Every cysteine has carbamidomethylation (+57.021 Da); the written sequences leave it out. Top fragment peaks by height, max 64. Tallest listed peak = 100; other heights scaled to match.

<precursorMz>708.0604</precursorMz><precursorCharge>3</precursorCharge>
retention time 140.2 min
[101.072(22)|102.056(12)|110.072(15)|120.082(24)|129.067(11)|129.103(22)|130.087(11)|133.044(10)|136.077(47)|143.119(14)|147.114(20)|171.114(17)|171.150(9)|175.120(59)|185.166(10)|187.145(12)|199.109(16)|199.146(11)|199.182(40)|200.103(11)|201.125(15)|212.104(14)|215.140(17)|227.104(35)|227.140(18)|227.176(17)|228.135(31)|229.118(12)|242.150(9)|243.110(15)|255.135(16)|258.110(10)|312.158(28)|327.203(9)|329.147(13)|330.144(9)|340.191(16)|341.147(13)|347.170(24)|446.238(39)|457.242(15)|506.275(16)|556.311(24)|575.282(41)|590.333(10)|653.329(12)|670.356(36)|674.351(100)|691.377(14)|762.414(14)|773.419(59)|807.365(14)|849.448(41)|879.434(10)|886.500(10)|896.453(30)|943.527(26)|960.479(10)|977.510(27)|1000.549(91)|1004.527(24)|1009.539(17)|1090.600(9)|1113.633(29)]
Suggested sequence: LTNQVNPEILGGLVVEVGDR (99%)
Calculated monoisotopic mass: 2121.1430 Da | Precursor mass error: +7.7 ppm | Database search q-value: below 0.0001 | From protein: ATP synthase subunit 5, mitochondrial (ATP5, Q5A7P7) | Order not fixed by the main ion series: L1-T2, N3-Q4, P7-E8, G18-D19
Fragment assignments: 101.072 [immonium Q]; 102.056 [immonium E]; 143.119 [internal-LG-28]; 171.114 [internal-LG]; 171.150 [internal-VV-28]; 175.120 [y1]; 187.145 [a2]; 199.109 [internal-PE-28]; 199.146 [internal-VV]; 199.182 [internal-IL-28]; 201.125 [internal-VE-28]; 212.104 [internal-NP]; 215.140 [b2]; 227.104 [internal-PE]; 227.176 [internal-IL]; 228.135 [internal-QV]; 229.118 [internal-VE]; 243.110 [internal-NQ]; 312.158 [b3-17]; 327.203 [internal-GGLV]; 330.144 [y3-17]; 340.191 [internal-PEI]; 341.147 [internal-NPE]; 347.170 [y3]; 446.238 [y4]; 457.242 [b4]; 556.311 [b5]; 575.282 [y5]; 653.329 [b6-17]; 670.356 [b6]; 674.351 [y6]; 773.419 [y7]; 879.434 [b8-17]; 886.500 [y8]; 896.453 [b8]; 943.527 [y9]; 1000.549 [y10]; 1009.539 [b9]; 1113.633 [y11]

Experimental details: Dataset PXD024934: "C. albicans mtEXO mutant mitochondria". The sample was prepared from Candida albicans. The sample: material: isolated mitochondria; extract: FASP trypsin digest. Digestion of the proteins employed trypsin. The spectra come from LTQ Orbitrap Elite, and fragmentation was by HCD.